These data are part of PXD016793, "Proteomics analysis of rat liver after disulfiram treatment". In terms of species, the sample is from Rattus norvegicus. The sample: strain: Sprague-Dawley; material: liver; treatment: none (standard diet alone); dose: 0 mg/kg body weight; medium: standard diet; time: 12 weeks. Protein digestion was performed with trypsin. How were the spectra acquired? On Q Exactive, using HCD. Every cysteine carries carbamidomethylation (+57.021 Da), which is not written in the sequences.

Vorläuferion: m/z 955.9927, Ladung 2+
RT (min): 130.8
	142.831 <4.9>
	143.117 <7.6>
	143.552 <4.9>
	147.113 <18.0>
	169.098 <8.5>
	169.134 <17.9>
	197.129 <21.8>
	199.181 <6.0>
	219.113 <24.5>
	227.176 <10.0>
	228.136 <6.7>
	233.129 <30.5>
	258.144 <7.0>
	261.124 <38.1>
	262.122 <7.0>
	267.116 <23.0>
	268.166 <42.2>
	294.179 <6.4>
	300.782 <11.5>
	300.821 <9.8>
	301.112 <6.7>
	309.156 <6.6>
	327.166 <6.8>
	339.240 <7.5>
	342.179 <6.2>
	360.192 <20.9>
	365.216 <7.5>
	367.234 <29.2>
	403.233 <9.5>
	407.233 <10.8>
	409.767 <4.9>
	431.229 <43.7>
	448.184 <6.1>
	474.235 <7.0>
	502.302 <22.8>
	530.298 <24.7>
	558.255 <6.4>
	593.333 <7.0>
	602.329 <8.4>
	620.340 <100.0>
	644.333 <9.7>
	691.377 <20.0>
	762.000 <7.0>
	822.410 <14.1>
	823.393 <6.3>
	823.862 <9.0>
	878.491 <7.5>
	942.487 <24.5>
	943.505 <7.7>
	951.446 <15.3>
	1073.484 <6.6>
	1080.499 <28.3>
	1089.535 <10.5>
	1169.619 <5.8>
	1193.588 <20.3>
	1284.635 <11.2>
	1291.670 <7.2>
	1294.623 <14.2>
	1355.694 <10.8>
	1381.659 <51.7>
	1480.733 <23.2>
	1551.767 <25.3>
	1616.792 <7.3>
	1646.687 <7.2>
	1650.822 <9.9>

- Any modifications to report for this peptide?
  No modification to report.

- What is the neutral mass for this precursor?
  A neutral mass of 1909.971 Da follows from (m/z − 1.00728) × 2.

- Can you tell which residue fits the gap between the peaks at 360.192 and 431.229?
  The difference is 71.037, which corresponds to alanine (A), residue mass 71.037.

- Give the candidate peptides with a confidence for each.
  YPVAVSTLEEMAPGTAFK (probable)

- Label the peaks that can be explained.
  y1	147.113
internal AP	169.098
internal PV-CO	169.134
internal PV	197.129
internal AF	219.113
a2	233.129
internal AVS	258.144
b2	261.124
internal PVA	268.166
y2	294.179
internal APGT	327.166
b3-H2O	342.179
b3	360.192
y3	365.216
internal PVAV	367.234
a4	403.233
b4	431.229
internal PGTAF	474.235
a5	502.302
b5	530.298
y6-H2O	602.329
y6	620.340
y7	691.377
y8	822.410
b9-H2O	942.487
y9	951.446
y10	1080.499
b10	1089.535
y11	1193.588
y12	1294.623
y13	1381.659
y14	1480.733
y15	1551.767
y16	1650.822

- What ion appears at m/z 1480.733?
  The annotation at m/z 1480.733 is y14, which stands for the last 14 residues (VSTLEEMAPGTAFK), charge 1+.

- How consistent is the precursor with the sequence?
  Since the calculated m/z is 955.9821, the error works out to +11.1 ppm.

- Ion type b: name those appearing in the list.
  b2, b3, b4, b5 and b10.